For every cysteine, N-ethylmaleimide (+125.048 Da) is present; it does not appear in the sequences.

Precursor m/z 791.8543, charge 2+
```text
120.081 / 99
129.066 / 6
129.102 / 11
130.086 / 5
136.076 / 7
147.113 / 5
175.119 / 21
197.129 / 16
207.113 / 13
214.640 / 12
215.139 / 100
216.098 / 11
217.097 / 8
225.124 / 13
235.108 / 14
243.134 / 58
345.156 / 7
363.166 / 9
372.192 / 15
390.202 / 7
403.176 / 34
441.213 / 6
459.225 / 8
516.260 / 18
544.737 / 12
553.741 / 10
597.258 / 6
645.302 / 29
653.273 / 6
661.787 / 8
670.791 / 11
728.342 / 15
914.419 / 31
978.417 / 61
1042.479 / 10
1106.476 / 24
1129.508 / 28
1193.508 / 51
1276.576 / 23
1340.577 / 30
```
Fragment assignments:
mz,ion
175.119,y1 +R
403.176,y2 +C
516.260,y3 +I
645.302,y4 +E
978.417,y6 +WM(ox)
1106.476,y7 +Q
553.741,y7++
1193.508,y8 +S
597.258,y8++
1340.577,y9 +F
670.791,y9++
243.134,b2 +EI
390.202,b3 +F
728.342,y5-CH4SO
914.419,y6-CH4SO
1042.479,y7-CH4SO
544.737,y7-H2O++
1129.508,y8-CH4SO
1276.576,y9-CH4SO
661.787,y9-H2O++
225.124,b2-H2O
372.192,b3-H2O
459.225,b4-H2O
215.139,a2
207.113,internal-FS-CO
216.098,internal-SQ
217.097,internal-FS-H2O
235.108,internal-FS
345.156,internal-FSQ-H2O
363.166,internal-FSQ
120.081,F immonium
Candidates, best first:
1) EIFSQWM(ox)EICR (prob. 99%)
PTMs: oxidation on M7
Formula: C70H103N17O21S2
Theoretical neutral mass: 1581.6956 Da
Mass error: -1.0 ppm
Backbone bonds with an ion: 8 of 10
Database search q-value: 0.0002
Source protein: GH01576p (msk, Q86NK4)
Species: Drosophila melanogaster
Measured neutral mass: 1581.694 Da
Residues whose order the peaks leave open: E1-I2, W6-M7

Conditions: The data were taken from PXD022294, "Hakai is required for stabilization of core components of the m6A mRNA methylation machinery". Taxonomy: Drosophila melanogaster. Recorded for this sample: strain: S2R+; material: cells; genotype: control knockdown (lacZ dsRNA). Protease: trypsin. Precursors were fragmented using HCD; instrument: Q Exactive Plus.